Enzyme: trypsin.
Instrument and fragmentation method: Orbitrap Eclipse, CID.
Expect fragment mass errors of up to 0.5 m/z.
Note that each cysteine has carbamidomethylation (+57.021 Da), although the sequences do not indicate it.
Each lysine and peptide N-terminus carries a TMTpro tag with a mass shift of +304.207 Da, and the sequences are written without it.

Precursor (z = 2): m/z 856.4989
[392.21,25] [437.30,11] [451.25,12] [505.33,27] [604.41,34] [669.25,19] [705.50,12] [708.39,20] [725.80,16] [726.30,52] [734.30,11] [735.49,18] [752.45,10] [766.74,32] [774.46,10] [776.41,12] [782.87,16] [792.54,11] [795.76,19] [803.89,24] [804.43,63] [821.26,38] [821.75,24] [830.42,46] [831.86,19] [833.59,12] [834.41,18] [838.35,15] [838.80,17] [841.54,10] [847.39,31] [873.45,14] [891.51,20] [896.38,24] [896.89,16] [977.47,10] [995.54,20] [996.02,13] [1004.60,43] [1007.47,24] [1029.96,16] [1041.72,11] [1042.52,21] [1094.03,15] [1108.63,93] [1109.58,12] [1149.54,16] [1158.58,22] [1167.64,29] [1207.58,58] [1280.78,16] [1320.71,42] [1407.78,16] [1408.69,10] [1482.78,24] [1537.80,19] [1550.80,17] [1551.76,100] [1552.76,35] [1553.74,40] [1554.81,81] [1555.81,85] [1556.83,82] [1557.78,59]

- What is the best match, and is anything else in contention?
  #1 SIVTSVLYLQER (99%)

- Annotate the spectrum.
  708.39 is y5; 821.26 is y6 +L; 1007.47 is y8 +SV; 1108.63 is y9 +T; 1207.58 is y10 +V; 1320.71 is y11 +I; 392.21 is b1 +S; 505.33 is b2 +I; 604.41 is b3 +V; 705.50 is b4 +T; 792.54 is b5 +S; 891.51 is b6 +V; 1004.60 is b7 +L; 1167.64 is b8 +Y; 1280.78 is b9 +L; 1537.80 is b11 +QE; 804.43 is y6-17; 774.46 is b5-18; 873.45 is b6-18; 847.39 is parent-18^2; 1109.58 is y9 iso1

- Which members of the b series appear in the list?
  b1, b2, b3, b4, b5, b6, b7, b8, b9 and b11.

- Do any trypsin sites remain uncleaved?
  No missed cleavages.

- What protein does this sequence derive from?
  NAD-glutamate dehydrogenase (J4032_31900, A0ABY3WY78), residues 428 to 439 (not unique: other genes encoding it, 1).

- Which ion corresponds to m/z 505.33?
  m/z 505.33 is identified as b2, representing the first 2 residues (SI), charge 1+.